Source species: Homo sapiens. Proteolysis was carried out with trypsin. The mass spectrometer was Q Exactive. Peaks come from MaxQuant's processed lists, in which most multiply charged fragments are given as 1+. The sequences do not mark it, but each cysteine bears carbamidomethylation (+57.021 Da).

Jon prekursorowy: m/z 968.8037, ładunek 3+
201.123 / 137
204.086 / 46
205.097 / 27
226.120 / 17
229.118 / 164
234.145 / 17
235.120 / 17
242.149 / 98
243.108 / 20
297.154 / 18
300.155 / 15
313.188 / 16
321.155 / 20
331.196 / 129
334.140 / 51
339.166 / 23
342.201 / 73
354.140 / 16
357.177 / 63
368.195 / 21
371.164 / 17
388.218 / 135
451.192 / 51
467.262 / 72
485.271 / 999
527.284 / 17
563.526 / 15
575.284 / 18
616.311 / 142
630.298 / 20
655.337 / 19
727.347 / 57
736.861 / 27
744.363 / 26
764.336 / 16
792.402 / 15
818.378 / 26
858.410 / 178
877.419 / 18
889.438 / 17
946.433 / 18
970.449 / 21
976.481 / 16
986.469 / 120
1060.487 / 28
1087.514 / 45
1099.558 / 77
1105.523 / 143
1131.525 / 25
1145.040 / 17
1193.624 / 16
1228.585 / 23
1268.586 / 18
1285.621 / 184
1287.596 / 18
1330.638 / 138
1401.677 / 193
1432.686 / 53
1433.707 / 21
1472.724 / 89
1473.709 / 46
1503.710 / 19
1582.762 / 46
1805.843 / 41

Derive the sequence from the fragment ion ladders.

Neutral mass 2903.389 Da (precursor m/z 968.8037, 3+).

We read the y series from the C-terminus, starting from water plus a proton (19.018):
y2 234.145: +215.127 = a gap that could be K + S
y3 331.196: +97.051 = P
y4 388.218: +57.022 = G
y5 485.271: +97.053 = P
y6 616.311: +131.040 = M
y7 744.363: +128.052 = Q
y8 858.410: +114.047 = N
y9 986.469: +128.059 = Q
y10 1099.558: +113.089 = L/I
y11 1228.585: +129.027 = E
y12 1285.621: +57.036 = G
y13 1432.686: +147.065 = F
y14 1503.710: +71.024 = A
Taking the last y ion from MH+ leaves 1400.69 = a gap, left open

The b ladder begins at 1.007 (a proton) and is read from the N-terminus:
b2 229.118: +228.111 = a gap that could be D + L/I, or E + V, or M + P
b3 342.201: +113.083 = L/I
b5 527.284: +185.083 = a gap that could be A + N, or G + Q
b6 655.337: +128.053 = Q
b8 889.438: +234.101 = a gap that could be A + Y, or F + S, or H + P
b9 976.481: +87.043 = S
b10 1105.523: +129.042 = E
b(n) 1330.638: +225.115 = a gap that could be P + Q
b(n) 1401.677: +71.039 = A
b(n) 1472.724: +71.047 = A
b(n) 1805.843: +333.119 = a gap that could be M(+15.99) + W

Reading, N- to C-terminus: {228.111}L{185.083}Q{234.101}SE{225.115}AAFGELQNQMPGP{215.127} (unresolved stretches are given as masses). Leu and Ile weigh the same, so both are written L.

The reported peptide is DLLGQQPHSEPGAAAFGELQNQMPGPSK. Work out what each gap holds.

The gap of 228.111 is DL, calculated 228.111.
The gap of 185.083 is GQ, calculated 185.080.
The gap of 234.101 is PH, calculated 234.112.
The gap of 225.115 is PGA, calculated 225.111.
The gap of 215.127 is SK, calculated 215.127.
The peptide's calculated mass is 2903.387 Da.

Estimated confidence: confident, 99%
Interpreted peaks: 201.123 is a2, 205.097 is internal FG, 226.120 is internal QP, 229.118 is b2, 234.145 is y2, 235.120 is internal PH, 242.149 is internal LQ, 243.108 is internal QN, 297.154 is internal PGAA, 300.155 is internal GEL, 313.188 is y3-H2O, 331.196 is y3, 334.140 is internal FGE, 339.166 is internal PGPS, 342.201 is b3, 354.140 is internal HSE, 371.164 is internal QNQ, 388.218 is y4, 451.192 is internal PHSE, 467.262 is y5-H2O, 485.271 is y5, 527.284 is b5, 616.311 is y6, 630.298 is b12++, 655.337 is b6, 727.347 is y7-NH3, 736.861 is b15++, 744.363 is y7, 858.410 is y8, 889.438 is b8, 976.481 is b9, 986.469 is y9, 1087.514 is b10-H2O, 1099.558 is y10, 1105.523 is b10, 1145.040 is b22++, 1228.585 is y11, 1268.586 is y12-NH3, 1285.621 is y12, 1287.596 is b25++, 1330.638 is b13, 1401.677 is b14, 1432.686 is y13, 1472.724 is b15, 1503.710 is y14, 1805.843 is b18